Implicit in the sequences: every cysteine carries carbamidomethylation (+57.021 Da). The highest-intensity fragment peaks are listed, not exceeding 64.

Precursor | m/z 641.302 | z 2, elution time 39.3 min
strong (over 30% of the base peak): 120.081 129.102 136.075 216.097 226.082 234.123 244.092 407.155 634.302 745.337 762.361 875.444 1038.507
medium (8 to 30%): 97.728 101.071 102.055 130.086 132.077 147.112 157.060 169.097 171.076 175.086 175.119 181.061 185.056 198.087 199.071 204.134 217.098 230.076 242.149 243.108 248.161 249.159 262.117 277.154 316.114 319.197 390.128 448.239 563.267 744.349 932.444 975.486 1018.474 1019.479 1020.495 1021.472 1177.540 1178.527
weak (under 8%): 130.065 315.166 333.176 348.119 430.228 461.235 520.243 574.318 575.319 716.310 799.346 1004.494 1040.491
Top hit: NEYLQADEATK
ID confidence: 0.99
PTMs: none; Elemental formula: C54H84N14O22; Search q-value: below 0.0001; Observed mass: 1280.589 Da
Fragment ions: immonium Q at 101.07; immonium E at 102.06; y1-H2O+ at 129.10; y1-NH3+ at 130.09; immonium Y at 136.08; y1+ at 147.11; a2+ at 216.10; b2-H2O+ at 226.08; int(LQ) at 242.15; b2+ at 244.09; y2+ at 248.16; int(YL-CO) at 249.16; int(YL) at 277.15; int(ADE) at 316.11; y3+ at 319.20; b3-NH3+ at 390.13; b3+ at 407.16; y4-H2O+ at 430.23; y4+ at 448.24; b4+ at 520.24; y5+ at 563.27; y6+ at 634.30; y7-H2O+ at 744.35; y7-NH3+ at 745.34; y7+ at 762.36; y8+ at 875.44; y9-H2O+ at 1020.50; y9-NH3+ at 1021.47; y9+ at 1038.51

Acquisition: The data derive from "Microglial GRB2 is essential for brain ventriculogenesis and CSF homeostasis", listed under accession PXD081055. Species of origin: Mus musculus. Experimental condition: material: whole brain; genotype: wild type (Grb2 fl/fl control). Protein cleavage by trypsin. Run on Q Exactive Plus, fragmented with HCD.